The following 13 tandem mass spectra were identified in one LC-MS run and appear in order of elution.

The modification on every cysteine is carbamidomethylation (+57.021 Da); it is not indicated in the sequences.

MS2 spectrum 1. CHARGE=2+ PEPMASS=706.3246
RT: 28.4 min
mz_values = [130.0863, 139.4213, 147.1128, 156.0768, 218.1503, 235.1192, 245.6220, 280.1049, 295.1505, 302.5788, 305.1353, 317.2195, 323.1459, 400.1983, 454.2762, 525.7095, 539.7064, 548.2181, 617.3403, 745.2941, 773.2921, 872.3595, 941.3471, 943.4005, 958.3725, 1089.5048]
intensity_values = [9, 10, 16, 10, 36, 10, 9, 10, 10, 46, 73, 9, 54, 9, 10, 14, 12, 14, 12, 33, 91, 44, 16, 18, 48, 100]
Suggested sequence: ANHPMEDYHVAK
Posterior probability: 0.99
Other candidates: none found
Precursor mass error: -0.3 ppm | Order not shown by the fragments: A1-H3, P4-D7
Matched peaks:
147.1128 y1+ +K
218.1503 y2+ +A
317.2195 y3+ +V
454.2762 y4+ +H
617.3403 y5+ +Y
1089.5048 y9+
323.1459 b3+ +ANH
958.3725 b8+
548.2181 b9++ +H
130.0863 y1-NH3+
305.1353 b3-H2O+
941.3471 b8-NH3+
539.7064 b9-NH3++
295.1505 a3+
235.1192 int(HP)
400.1983 int(YHV)
773.2921 int(PMEDYH)

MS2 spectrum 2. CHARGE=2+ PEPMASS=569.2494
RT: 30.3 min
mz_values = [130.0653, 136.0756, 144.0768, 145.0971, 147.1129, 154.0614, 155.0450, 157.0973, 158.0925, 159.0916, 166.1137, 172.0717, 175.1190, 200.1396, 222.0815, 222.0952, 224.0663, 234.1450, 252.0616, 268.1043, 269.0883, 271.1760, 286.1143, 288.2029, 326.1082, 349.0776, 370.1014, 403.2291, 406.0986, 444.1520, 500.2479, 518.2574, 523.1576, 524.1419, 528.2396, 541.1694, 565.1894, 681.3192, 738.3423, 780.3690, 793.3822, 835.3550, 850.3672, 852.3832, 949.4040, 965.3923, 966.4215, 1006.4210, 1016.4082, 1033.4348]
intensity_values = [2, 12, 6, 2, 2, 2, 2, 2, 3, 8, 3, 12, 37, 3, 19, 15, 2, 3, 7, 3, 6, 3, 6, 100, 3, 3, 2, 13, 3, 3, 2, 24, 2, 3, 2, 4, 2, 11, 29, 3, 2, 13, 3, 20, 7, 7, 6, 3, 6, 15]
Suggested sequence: NGNNGYDDIR
Posterior probability: 0.99
Other candidates: none found
Precursor mass error: -0.4 ppm | Organism: Cajanus cajan | Order not shown by the fragments: N1-G2
Matched peaks:
175.1190 y1+ +R
288.2029 y2+ +I
403.2291 y3+ +D
518.2574 y4+ +D
681.3192 y5+ +Y
738.3423 y6+ +G
852.3832 y7+ +N
966.4215 y8+ +N
172.0717 b2+ +NG
286.1143 b3+ +N
158.0925 y1-NH3+
271.1760 y2-NH3+
500.2479 y4-H2O+
835.3550 y7-NH3+
949.4040 y8-NH3+
1006.4210 y9-NH3+
154.0614 b2-H2O+
155.0450 b2-NH3+
268.1043 b3-H2O+
269.0883 b3-NH3+
144.0768 a2+
136.0756 immonium Y

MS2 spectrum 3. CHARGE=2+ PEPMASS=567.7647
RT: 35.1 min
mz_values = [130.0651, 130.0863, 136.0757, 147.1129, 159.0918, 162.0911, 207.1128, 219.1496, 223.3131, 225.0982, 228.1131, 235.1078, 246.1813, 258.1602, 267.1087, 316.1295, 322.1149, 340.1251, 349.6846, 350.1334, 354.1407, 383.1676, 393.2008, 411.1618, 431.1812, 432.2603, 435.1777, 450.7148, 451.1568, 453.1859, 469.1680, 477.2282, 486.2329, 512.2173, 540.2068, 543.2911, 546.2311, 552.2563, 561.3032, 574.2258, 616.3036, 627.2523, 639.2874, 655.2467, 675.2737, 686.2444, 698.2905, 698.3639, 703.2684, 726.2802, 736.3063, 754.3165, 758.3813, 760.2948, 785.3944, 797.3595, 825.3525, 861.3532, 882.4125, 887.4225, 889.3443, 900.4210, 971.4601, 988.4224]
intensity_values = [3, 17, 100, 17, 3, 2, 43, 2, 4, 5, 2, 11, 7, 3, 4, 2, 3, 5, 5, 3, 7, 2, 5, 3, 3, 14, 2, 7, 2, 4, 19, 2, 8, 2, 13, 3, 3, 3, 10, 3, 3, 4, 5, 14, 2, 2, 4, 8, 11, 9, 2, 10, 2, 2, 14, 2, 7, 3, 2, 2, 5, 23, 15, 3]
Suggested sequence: YADSHEWVK
Posterior probability: 0.99
Other candidates: none found
Precursor mass error: +0.6 ppm | Order not shown by the fragments: none
Matched peaks:
147.1129 y1+ +K
246.1813 y2+ +V
432.2603 y3+ +W
561.3032 y4+ +E
698.3639 y5+ +H
349.6846 y5++
785.3944 y6+ +S
393.2008 y6++
900.4210 y7+ +D
450.7148 y7++
971.4601 y8+ +A
486.2329 y8++
235.1078 b2+ +YA
350.1334 b3+ +D
574.2258 b5+ +SH
703.2684 b6+ +E
889.3443 b7+ +W
988.4224 b8+ +V
130.0863 y1-NH3+
543.2911 y4-H2O+
882.4125 y7-H2O+
477.2282 y8-H2O++
207.1128 a2+
546.2311 a5+
675.2737 a6+
861.3532 a7+
225.0982 int(SH)
267.1087 int(HE)
316.1295 int(EW)
322.1149 int(DSH-H2O)
340.1251 int(DSH)
354.1407 int(SHE)
411.1618 int(ADSH)
435.1777 int(HEW-H2O)
453.1859 int(HEW)
469.1680 int(DSHE)
552.2563 int(HEWV)
136.0757 immonium Y
159.0918 immonium W

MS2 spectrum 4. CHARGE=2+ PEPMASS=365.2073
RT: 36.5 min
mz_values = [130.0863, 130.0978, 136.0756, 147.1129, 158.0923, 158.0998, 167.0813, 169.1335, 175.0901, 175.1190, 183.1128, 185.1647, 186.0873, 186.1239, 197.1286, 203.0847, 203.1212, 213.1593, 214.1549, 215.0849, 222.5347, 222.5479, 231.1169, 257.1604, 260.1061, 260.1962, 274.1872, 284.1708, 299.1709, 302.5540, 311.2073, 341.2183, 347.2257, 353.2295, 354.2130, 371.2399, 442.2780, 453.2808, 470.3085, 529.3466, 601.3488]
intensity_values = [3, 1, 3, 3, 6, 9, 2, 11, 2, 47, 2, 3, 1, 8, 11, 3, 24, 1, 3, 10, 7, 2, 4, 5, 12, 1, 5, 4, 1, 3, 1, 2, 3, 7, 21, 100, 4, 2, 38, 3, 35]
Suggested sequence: GAMVPVR
Posterior probability: 0.99
Other candidates: none found
Precursor mass error: -0.4 ppm | Order not shown by the fragments: G1-A2
Matched peaks:
175.1190 y1+ +R
274.1872 y2+ +V
371.2399 y3+ +P
470.3085 y4+ +V
601.3488 y5+ +M
260.1061 b3+ +GAM
158.0923 y1-NH3+
257.1604 y2-NH3+
353.2295 y3-H2O+
354.2130 y3-NH3+
453.2808 y4-NH3+
169.1335 int(VP-CO)
175.0901 int(AM-CO)
197.1286 int(VP)
203.0847 int(AM)
203.1212 int(MV-CO)
231.1169 int(MV)

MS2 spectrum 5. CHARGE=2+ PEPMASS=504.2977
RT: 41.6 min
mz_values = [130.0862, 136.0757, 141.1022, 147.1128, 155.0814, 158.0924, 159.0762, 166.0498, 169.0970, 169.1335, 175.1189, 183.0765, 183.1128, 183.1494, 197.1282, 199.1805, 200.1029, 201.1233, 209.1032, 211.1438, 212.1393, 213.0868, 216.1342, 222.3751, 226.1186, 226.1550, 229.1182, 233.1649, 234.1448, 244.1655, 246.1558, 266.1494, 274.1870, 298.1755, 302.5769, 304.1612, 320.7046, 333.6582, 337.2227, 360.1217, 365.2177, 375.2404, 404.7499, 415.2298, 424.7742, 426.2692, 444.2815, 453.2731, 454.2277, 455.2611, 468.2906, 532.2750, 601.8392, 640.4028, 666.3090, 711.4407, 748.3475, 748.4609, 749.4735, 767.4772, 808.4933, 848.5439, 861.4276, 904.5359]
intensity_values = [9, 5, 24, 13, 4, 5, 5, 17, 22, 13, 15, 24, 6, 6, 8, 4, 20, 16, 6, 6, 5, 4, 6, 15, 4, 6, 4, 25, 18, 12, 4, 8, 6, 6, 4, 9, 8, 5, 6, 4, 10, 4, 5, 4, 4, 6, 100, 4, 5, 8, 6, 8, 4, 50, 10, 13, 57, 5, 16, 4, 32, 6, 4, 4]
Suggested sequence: AQPAPVPLSK
Posterior probability: 0.99
Other candidates: none found
Precursor mass error: -0.3 ppm | Organism: Cajanus cajan | Order not shown by the fragments: A1-Q2, P5-V6, P7-L8
Matched peaks:
147.1128 y1+ +K
234.1448 y2+ +S
444.2815 y4+ +PL
640.4028 y6+ +PV
320.7046 y6++
711.4407 y7+ +A
808.4933 y8+ +P
404.7499 y8++
200.1029 b2+ +AQ
130.0862 y1-NH3+
216.1342 y2-H2O+
426.2692 y4-H2O+
183.0765 b2-NH3+
141.1022 int(PA-CO)
169.0970 int(PA)
169.1335 int(PV-CO)
183.1128 int(LS-H2O)
183.1494 int(PL-CO)
197.1282 int(PV)
201.1233 int(LS)
211.1438 int(PL)
226.1186 int(QP)
266.1494 int(PAP)
298.1755 int(PLS)
365.2177 int(PAPV)

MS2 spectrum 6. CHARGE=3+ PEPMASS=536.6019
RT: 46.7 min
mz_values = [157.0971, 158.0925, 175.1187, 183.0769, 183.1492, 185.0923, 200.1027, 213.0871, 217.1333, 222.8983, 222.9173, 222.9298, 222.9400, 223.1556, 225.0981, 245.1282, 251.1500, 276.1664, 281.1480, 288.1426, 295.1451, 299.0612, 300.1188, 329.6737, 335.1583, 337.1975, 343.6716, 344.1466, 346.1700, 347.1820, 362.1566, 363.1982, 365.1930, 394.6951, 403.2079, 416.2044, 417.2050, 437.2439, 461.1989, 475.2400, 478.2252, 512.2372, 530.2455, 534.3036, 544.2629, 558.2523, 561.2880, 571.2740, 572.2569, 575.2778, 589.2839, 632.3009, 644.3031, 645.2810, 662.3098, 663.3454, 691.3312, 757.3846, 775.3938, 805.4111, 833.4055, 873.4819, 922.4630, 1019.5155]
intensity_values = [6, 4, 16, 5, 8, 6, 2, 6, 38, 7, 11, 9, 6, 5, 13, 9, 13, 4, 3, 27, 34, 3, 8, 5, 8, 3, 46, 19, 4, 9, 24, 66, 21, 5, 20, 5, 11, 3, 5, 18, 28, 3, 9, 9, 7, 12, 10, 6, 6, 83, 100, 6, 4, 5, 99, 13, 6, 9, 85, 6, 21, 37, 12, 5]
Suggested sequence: SHHLNPFLSPDSTR
Posterior probability: 0.99
Other candidates: none found
Precursor mass error: -0.8 ppm | Organism: Cajanus cajan | Order not shown by the fragments: S1-H2
Matched peaks:
175.1187 y1+ +R
276.1664 y2+ +T
363.1982 y3+ +S
478.2252 y4+ +D
575.2778 y5+ +P
288.1426 y5++
662.3098 y6+ +S
775.3938 y7+ +L
922.4630 y8+ +F
1019.5155 y9+ +P
225.0981 b2+ +SH
362.1566 b3+ +H
475.2400 b4+ +L
589.2839 b5+ +N
295.1451 b5++
343.6716 b6++ +P
833.4055 b7+ +F
417.2050 b7++
158.0925 y1-NH3+
346.1700 y3-NH3+
461.1989 y4-NH3+
558.2523 y5-NH3+
644.3031 y6-H2O+
645.2810 y6-NH3+
757.3846 y7-H2O+
344.1466 b3-H2O+
571.2740 b5-H2O+
572.2569 b5-NH3+
335.1583 b6-NH3++
561.2880 a5+
805.4111 a7+
157.0971 int(SP-CO)
185.0923 int(SP)
213.0871 int(PD)
217.1333 int(PF-CO)
223.1556 int(HL-CO)
245.1282 int(PF)
251.1500 int(HL)
300.1188 int(SPD)
365.1930 int(HLN)

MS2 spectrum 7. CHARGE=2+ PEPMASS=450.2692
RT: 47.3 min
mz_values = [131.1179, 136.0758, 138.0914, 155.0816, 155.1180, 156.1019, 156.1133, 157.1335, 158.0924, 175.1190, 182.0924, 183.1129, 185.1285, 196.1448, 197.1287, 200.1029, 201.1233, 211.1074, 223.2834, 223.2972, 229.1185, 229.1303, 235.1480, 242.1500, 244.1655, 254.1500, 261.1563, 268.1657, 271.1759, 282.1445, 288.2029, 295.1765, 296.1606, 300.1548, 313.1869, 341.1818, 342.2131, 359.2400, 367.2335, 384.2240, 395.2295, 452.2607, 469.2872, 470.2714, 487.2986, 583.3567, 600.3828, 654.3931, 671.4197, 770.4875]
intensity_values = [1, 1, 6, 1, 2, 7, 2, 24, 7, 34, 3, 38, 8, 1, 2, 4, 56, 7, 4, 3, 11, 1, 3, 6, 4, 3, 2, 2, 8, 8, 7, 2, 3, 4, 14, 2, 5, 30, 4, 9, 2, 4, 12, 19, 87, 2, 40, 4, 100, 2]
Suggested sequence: EVAIQAIR
Posterior probability: 0.99
Other candidates: none found
Precursor mass error: +0.3 ppm | Organism: Cajanus cajan | Order not shown by the fragments: none
Matched peaks:
175.1190 y1+ +R
288.2029 y2+ +I
359.2400 y3+ +A
487.2986 y4+ +Q
600.3828 y5+ +I
671.4197 y6+ +A
770.4875 y7+ +V
229.1185 b2+ +EV
300.1548 b3+ +A
158.0924 y1-NH3+
271.1759 y2-NH3+
342.2131 y3-NH3+
469.2872 y4-H2O+
470.2714 y4-NH3+
583.3567 y5-NH3+
654.3931 y6-NH3+
211.1074 b2-H2O+
282.1445 b3-H2O+
395.2295 b4-H2O+
201.1233 a2+
157.1335 int(AI-CO)
185.1285 int(AI)
200.1029 int(QA)
242.1500 int(IQ)
313.1869 int(AIQ)
384.2240 int(AIQA)

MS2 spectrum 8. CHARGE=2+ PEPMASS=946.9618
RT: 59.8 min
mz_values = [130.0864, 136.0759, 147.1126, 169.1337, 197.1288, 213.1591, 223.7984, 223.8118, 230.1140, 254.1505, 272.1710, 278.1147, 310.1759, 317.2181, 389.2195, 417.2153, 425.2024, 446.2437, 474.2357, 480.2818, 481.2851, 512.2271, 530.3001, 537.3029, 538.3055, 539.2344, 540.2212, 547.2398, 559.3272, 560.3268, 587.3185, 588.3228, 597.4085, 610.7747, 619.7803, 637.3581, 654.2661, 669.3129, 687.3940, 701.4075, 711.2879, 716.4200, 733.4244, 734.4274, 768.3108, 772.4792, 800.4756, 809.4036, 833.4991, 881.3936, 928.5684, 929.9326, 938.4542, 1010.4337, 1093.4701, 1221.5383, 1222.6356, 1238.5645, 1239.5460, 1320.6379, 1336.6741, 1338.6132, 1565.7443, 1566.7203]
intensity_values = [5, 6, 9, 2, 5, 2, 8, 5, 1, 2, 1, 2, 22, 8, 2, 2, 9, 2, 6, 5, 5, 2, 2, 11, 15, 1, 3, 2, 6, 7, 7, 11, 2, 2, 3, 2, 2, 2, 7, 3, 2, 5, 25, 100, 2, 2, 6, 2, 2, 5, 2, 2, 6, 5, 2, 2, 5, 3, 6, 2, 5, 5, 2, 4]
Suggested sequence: QFGSHNGGLETQVIDYK
Posterior probability: 0.90
Other candidates: none found
Precursor mass error: +1.4 ppm | Organism: Cajanus cajan | Order not shown by the fragments: Q1-F2, G3-H5, G7-Q12, V13-I14
Matched peaks:
147.1126 y1+ +K
310.1759 y2+ +Y
425.2024 y3+ +D
637.3581 y5+ +VI
1222.6356 y11+
1336.6741 y12+ +N
809.4036 y15++ +GSH
130.0864 y1-NH3+
539.2344 b5-H2O+
540.2212 b5-NH3+
654.2661 b6-NH3+
711.2879 b7-NH3+
768.3108 b8-NH3+
881.3936 b9-NH3+
1010.4337 b10-NH3+
1238.5645 b12-H2O+
1239.5460 b12-NH3+
619.7803 b12-H2O++
1338.6132 b13-NH3+
669.3129 b13-H2O++
1565.7443 b15-H2O+
1566.7203 b15-NH3+
938.4542 parent-NH3++
136.0759 immonium Y

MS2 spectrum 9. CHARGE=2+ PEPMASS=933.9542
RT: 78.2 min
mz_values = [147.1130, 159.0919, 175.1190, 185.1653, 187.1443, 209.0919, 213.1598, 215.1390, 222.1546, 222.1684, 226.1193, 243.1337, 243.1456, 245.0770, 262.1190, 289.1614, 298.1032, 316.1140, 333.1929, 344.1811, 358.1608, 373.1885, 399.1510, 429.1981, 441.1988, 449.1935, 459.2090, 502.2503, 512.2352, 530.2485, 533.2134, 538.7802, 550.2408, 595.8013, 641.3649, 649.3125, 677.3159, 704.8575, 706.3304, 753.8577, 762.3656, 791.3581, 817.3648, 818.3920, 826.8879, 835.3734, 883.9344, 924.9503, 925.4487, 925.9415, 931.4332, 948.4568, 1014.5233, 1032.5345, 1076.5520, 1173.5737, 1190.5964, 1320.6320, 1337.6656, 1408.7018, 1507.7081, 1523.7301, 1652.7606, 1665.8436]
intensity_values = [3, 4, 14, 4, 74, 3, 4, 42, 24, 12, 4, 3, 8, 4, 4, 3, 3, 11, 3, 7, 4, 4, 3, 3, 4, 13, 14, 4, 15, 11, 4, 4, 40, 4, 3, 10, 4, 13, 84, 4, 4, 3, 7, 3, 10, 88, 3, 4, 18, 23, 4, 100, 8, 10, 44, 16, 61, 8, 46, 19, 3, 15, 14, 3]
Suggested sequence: TLEDAFNKLEGVTCNR
Posterior probability: 0.99
Other candidates: none found
Precursor mass error: -0.2 ppm | Organism: Cajanus cajan | Order not shown by the fragments: T1-L2
Matched peaks:
175.1190 y1+ +R
289.1614 y2+ +N
449.1935 y3+ +C
550.2408 y4+ +T
649.3125 y5+ +V
706.3304 y6+ +G
835.3734 y7+ +E
948.4568 y8+ +L
1076.5520 y9+ +K
538.7802 y9++
1190.5964 y10+ +N
595.8013 y10++
1337.6656 y11+ +F
1408.7018 y12+ +A
704.8575 y12++
1523.7301 y13+ +D
762.3656 y13++
1652.7606 y14+ +E
826.8879 y14++
215.1390 b2+ +TL
344.1811 b3+ +E
459.2090 b4+ +D
530.2485 b5+ +A
677.3159 b6+ +F
791.3581 b7+ +N
1032.5345 b9+ +KL
533.2134 y4-NH3+
817.3648 y7-H2O+
931.4332 y8-NH3+
1173.5737 y10-NH3+
1320.6320 y11-NH3+
753.8577 y13-NH3++
441.1988 b4-H2O+
512.2352 b5-H2O+
1014.5233 b9-H2O+
187.1443 a2+
502.2503 a5+
924.9503 parent-H2O++
925.4487 parent-NH3++
243.1337 int(LE)
243.1456 int(NK)
245.0770 int(ED)
262.1190 int(FN)
298.1032 int(EDA-H2O)
316.1140 int(EDA)
358.1608 int(LED)
429.1981 int(LEDA)

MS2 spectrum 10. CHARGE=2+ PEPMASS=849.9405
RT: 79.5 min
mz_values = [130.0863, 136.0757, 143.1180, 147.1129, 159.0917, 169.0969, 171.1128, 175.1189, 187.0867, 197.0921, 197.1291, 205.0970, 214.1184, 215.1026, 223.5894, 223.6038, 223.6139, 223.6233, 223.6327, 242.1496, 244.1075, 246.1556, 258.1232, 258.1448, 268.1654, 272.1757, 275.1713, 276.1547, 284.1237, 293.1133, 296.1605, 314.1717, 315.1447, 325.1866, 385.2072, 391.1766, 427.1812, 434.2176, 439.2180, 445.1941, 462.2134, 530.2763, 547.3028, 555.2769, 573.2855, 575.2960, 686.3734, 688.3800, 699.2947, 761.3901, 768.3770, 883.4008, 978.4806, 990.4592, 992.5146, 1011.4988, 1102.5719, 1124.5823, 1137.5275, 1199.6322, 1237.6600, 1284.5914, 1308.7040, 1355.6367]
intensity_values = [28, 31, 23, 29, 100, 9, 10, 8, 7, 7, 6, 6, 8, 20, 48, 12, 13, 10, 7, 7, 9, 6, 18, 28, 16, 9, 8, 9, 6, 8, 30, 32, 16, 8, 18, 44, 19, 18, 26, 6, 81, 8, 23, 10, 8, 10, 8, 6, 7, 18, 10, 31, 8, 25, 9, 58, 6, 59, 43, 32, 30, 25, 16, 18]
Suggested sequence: FGWAIIKDETVYEK
Posterior probability: 0.99
Other candidates: none found
Precursor mass error: -0.0 ppm | Organism: Cajanus cajan | Order not shown by the fragments: F1-G2, E9-V11
Matched peaks:
147.1129 y1+ +K
276.1547 y2+ +E
439.2180 y3+ +Y
768.3770 y6+ +ETV
883.4008 y7+ +D
1011.4988 y8+ +K
1124.5823 y9+ +I
1237.6600 y10+ +I
1308.7040 y11+ +A
205.0970 b2+ +FG
391.1766 b3+ +W
462.2134 b4+ +A
575.2960 b5+ +I
688.3800 b6+ +I
130.0863 y1-NH3+
258.1448 y2-H2O+
187.0867 b2-H2O+
434.2176 a4+
547.3028 a5+
244.1075 int(GW)
258.1232 int(WA)
293.1133 int(YE)
315.1447 int(GWA)
445.1941 int(DETV)
136.0757 immonium Y
159.0917 immonium W

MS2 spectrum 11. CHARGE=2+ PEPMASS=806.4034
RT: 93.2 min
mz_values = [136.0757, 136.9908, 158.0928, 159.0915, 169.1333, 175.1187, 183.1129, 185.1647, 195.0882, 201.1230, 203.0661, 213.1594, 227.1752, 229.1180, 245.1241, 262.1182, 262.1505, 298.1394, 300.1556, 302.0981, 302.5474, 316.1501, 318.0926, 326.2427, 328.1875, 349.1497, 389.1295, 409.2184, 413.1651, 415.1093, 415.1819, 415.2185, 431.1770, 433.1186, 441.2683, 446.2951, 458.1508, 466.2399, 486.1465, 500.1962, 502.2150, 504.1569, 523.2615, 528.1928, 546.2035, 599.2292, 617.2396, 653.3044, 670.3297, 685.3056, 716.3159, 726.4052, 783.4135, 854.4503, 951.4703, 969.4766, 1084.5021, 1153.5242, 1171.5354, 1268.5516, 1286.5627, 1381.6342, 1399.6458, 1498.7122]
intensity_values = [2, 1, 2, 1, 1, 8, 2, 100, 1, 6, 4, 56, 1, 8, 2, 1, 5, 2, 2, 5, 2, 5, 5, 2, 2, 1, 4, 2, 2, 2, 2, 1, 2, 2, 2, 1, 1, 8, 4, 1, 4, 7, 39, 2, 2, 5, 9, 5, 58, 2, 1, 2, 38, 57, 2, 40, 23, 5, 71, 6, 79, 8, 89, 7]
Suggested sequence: IVLDSDDALFGGFSR
Posterior probability: 0.99
Other candidates: none found
Precursor mass error: -1.1 ppm | Organism: Cajanus cajan | Order not shown by the fragments: none
Matched peaks:
175.1187 y1+ +R
262.1505 y2+ +S
409.2184 y3+ +F
466.2399 y4+ +G
523.2615 y5+ +G
670.3297 y6+ +F
783.4135 y7+ +L
854.4503 y8+ +A
969.4766 y9+ +D
1084.5021 y10+ +D
1171.5354 y11+ +S
1286.5627 y12+ +D
1399.6458 y13+ +L
1498.7122 y14+ +V
213.1594 b2+ +IV
326.2427 b3+ +L
441.2683 b4+ +D
158.0928 y1-NH3+
245.1241 y2-NH3+
653.3044 y6-NH3+
951.4703 y9-H2O+
1153.5242 y11-H2O+
1268.5516 y12-H2O+
1381.6342 y13-H2O+
185.1647 a2+
201.1230 int(LD-CO)
203.0661 int(DS)
229.1180 int(LD)
262.1182 int(FGG)
298.1394 int(LDS-H2O)
300.1556 int(DAL)
302.0981 int(DDA)
316.1501 int(LDS)
318.0926 int(DSD)
328.1875 int(VLD)
349.1497 int(GGFS)
389.1295 int(SDDA)
415.1819 int(DDAL)
415.2185 int(VLDS)
431.1770 int(LDSD)
433.1186 int(DSDD)

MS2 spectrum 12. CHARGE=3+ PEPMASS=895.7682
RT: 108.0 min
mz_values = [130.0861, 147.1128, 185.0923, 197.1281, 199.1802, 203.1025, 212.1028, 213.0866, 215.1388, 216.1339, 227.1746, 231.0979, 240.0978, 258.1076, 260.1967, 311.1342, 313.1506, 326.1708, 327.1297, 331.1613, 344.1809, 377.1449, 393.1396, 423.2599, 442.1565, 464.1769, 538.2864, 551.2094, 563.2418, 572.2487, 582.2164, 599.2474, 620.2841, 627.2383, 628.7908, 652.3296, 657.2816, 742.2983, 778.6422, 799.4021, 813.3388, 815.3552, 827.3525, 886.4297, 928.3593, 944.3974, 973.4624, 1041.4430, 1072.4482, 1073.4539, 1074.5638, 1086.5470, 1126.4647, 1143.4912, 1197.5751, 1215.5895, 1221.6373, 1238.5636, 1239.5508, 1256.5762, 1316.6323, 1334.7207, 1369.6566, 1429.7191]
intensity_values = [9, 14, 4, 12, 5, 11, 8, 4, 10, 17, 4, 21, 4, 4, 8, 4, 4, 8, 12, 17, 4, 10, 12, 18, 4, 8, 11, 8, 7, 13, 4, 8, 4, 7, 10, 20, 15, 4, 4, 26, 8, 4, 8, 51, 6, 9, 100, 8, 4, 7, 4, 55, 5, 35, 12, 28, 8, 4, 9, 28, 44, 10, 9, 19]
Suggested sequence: SKDPNDGTEQALLTELSSFNDYIK
Posterior probability: 0.99
Other candidates: none found
Precursor mass error: +0.4 ppm | Organism: Cajanus cajan | Order not shown by the fragments: S1-K2, P4-D6, G7-T8
Matched peaks:
147.1128 y1+ +K
260.1967 y2+ +I
423.2599 y3+ +Y
538.2864 y4+ +D
652.3296 y5+ +N
799.4021 y6+ +F
886.4297 y7+ +S
973.4624 y8+ +S
1086.5470 y9+ +L
1215.5895 y10+ +E
1316.6323 y11+ +T
1429.7191 y12+ +L
216.1339 b2+ +SK
331.1613 b3+ +D
657.2816 b6+ +PND
815.3552 b8+ +GT
944.3974 b9+ +E
1072.4482 b10+ +Q
1143.4912 b11+ +A
572.2487 b11++
1256.5762 b12+ +L
628.7908 b12++
1369.6566 b13+ +L
130.0861 y1-NH3+
1197.5751 y10-H2O+
313.1506 b3-H2O+
1126.4647 b11-NH3+
563.2418 b11-H2O++
1238.5636 b12-H2O+
1239.5508 b12-NH3+
185.0923 int(DP-CO)
197.1281 int(LT-H2O)
199.1802 int(LL-CO)
203.1025 int(TE-CO)
212.1028 int(PN)
213.0866 int(DP)
215.1388 int(LT)
227.1746 int(LL)
231.0979 int(TE)
240.0978 int(EQ-H2O)
258.1076 int(EQ)
326.1708 int(LTE-H2O)
327.1297 int(DPN)
344.1809 int(LTE)
377.1449 int(FND)
393.1396 int(NDY)
442.1565 int(DPND)
464.1769 int(SFND)

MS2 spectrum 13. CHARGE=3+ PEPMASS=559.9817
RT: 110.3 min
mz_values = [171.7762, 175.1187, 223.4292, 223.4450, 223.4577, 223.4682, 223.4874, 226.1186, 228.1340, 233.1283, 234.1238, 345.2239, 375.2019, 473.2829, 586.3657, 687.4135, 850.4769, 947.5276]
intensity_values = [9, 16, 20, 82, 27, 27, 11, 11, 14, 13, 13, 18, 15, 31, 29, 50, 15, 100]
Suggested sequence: GSVLNFIPYTLQAVR
Posterior probability: 0.99
Other candidates: none found
Precursor mass error: -1.0 ppm | Organism: Cajanus cajan | Order not shown by the fragments: G1-I7, A13-V14
Matched peaks:
175.1187 y1+ +R
345.2239 y3+ +AV
473.2829 y4+ +Q
586.3657 y5+ +L
687.4135 y6+ +T
850.4769 y7+ +Y
947.5276 y8+ +P
226.1186 b3-H2O+
228.1340 int(LN)
375.2019 int(LNF)

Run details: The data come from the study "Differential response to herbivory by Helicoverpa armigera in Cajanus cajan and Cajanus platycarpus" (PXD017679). Organism of origin: Cajanus cajan. Conditions of this sample: material: leaf. Protease used: trypsin. Source instrument: Q Exactive HF.